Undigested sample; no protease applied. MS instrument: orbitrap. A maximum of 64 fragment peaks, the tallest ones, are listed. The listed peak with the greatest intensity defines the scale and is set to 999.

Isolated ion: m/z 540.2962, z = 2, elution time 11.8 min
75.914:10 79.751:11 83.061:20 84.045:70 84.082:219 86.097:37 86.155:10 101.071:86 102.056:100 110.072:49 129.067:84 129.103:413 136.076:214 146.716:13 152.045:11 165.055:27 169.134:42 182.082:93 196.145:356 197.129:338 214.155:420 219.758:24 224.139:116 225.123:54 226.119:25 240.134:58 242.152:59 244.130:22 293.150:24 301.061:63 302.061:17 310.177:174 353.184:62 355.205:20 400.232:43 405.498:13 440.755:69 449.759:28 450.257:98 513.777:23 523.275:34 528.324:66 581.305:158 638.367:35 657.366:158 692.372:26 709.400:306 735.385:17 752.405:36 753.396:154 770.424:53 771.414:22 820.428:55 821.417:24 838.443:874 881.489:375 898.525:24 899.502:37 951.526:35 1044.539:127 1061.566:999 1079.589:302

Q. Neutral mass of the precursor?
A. Neutral mass: 1078.578 Da; formula: (m/z − 1.00728) × 2.

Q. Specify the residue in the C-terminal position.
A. Y = tyrosine.

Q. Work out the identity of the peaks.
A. 182.082: y1; 310.177: y2; 581.305: y4; 709.400: y5; 355.205: y5(2+); 838.443: y6; 951.526: y7; 242.152: b2; 770.424: b6; 449.759: b7(2+); 293.150: y2-NH3; 692.372: y5-NH3; 820.428: y6-H2O; 821.417: y6-NH3; 224.139: b2-H2O; 225.123: b2-NH3; 353.184: b3-H2O; 638.367: b5-NH3; 752.405: b6-H2O; 753.396: b6-NH3; 881.489: b7-NH3; 440.755: b7-H2O(2+); 101.071: a1; 214.155: a2; 1079.589: prec; 244.130: int DK; 400.232: int KRD; 528.324: int KRDK; 84.045: Imm-E-H2O; 84.082: Imm-K-NH3; 86.097: Imm-L/I; 102.056: Imm-E; 136.076: Imm-Y

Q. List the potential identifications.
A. QIEKRDKY
Confidence in the match: 0.99
Also possible: nothing close